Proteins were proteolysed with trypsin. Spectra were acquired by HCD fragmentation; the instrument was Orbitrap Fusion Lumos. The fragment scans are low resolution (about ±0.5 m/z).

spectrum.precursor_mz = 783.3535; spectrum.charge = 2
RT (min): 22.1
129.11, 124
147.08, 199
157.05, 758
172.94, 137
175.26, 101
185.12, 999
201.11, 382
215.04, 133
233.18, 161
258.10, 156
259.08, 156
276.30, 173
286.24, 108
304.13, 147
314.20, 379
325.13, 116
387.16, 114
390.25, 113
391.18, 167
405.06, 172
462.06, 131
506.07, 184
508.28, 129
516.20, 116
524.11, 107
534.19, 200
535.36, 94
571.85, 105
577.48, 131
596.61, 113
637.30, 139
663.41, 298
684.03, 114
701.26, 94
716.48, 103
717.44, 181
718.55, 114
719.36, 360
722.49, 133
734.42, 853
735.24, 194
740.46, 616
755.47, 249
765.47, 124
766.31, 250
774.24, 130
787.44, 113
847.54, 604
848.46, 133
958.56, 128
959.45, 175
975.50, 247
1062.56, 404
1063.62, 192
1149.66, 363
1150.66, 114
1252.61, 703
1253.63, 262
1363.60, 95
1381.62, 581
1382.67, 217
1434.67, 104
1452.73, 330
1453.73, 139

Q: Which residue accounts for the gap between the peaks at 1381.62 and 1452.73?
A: It works out to 71.11, which fits alanine (A) (residue mass 71.04).

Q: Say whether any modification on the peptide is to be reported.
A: Negative.

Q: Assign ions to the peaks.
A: [(147.08, "y1 +K"), (276.30, "y2 +E"), (534.19, "y4 +EE"), (663.41, "y5 +E"), (734.42, "y6 +A"), (847.54, "y7 +L"), (975.50, "y8 +Q"), (1062.56, "y9 +S"), (1149.66, "y10 +S"), (1252.61, "y11 +C"), (1381.62, "y12 +E"), (1452.73, "y13 +A"), (185.12, "b2 +IA"), (314.20, "b3 +E"), (719.36, "b7"), (129.11, "y1-H2O"), (387.16, "y3-H2O"), (516.20, "y4-H2O"), (717.44, "y6-NH3"), (1363.60, "y12-H2O"), (1434.67, "y13-H2O"), (701.26, "b7-H2O"), (157.05, "a2"), (286.24, "a3"), (774.24, "precursor-H2O++"), (535.36, "y4 isotope"), (735.24, "y6 isotope"), (848.46, "y7 isotope"), (1063.62, "y9 isotope"), (1150.66, "y10 isotope"), (1253.63, "y11 isotope"), (1382.67, "y12 isotope"), (1453.73, "y13 isotope")]

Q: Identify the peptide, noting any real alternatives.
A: IAECSSQLAEEEEK
Probability correct: 99%

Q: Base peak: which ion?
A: At m/z 185.12: b2, corresponding to the first 2 residues (IA), charge 1+.

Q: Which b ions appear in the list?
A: b2, b3 and b7.

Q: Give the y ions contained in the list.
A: y1, y2, y4, y5, y6, y7, y8, y9, y10, y11, y12 and y13.

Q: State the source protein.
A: Myosin-10 (Myh10, Q61879), residues 1008 to 1021.